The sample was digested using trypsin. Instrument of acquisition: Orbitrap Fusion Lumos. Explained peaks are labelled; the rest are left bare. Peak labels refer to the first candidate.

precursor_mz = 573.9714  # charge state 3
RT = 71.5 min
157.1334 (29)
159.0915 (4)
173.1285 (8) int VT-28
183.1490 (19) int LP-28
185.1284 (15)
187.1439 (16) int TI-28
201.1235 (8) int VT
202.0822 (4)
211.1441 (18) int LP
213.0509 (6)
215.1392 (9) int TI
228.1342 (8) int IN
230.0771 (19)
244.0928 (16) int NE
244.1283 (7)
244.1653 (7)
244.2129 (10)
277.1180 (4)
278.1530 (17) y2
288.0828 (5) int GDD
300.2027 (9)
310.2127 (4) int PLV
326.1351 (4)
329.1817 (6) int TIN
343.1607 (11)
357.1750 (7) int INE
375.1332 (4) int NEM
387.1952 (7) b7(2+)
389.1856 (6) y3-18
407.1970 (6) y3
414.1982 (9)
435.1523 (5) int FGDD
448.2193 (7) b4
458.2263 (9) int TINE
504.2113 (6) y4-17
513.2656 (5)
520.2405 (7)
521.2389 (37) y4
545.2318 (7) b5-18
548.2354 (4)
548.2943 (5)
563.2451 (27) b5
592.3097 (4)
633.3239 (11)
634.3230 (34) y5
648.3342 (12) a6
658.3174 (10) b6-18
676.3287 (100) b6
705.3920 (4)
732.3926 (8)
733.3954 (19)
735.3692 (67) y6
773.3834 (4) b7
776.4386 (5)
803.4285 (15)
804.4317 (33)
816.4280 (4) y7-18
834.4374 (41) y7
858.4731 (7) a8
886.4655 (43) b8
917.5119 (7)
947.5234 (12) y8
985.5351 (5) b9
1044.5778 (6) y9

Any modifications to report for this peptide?
No.

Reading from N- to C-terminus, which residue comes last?
Lysine, symbol K.

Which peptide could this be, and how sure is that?
KFGDDLPLVTINEMK (99%)

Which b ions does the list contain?
b4, b5, b6, b7, b8 and b9.

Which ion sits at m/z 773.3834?
The peak at m/z 773.3834 belongs to b7, i.e. the first 7 residues (KFGDDLP), charge 1+.